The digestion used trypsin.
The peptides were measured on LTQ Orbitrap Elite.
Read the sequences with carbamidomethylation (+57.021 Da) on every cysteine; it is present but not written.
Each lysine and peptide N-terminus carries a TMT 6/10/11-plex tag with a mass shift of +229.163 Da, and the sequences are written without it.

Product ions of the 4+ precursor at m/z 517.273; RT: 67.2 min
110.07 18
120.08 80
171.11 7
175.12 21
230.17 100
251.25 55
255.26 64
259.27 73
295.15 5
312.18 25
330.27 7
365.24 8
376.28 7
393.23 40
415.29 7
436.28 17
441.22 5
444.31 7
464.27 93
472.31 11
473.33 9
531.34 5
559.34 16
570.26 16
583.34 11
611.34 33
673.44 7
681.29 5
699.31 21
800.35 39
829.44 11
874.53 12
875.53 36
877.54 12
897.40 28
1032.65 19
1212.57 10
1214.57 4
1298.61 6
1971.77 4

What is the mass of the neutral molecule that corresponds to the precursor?
The expression (m/z − 1.00728) × 4 evaluates to 2065.063 Da.

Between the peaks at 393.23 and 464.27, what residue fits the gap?
For a gap of 71.04, the match is alanine (A), with residue mass 71.04.

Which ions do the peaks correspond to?
y1+ = 175.12, y2+ = 312.18, y3+ = 441.22, y4+ = 570.26, y5+ = 699.31, y6+ = 800.35, y7+ = 897.40, b1+ = 393.23, b2+ = 464.27, b3+ = 611.34, y2-NH3+ = 295.15, y5-H2O+ = 681.29, a1+ = 365.24, a2+ = 436.28, a3+ = 583.34, GK internal = 415.29, GGK internal = 472.31, SGGK internal = 559.34, imm H = 110.07, imm F = 120.08, cleaved tag = 230.17

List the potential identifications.
YAFSGGKPTEEEHR [confident, 99%]

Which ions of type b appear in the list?
b1, b2 and b3.

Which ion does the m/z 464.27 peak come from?
m/z 464.27 is assigned as b2+, that is, the first 2 residues (YA), charge 1+.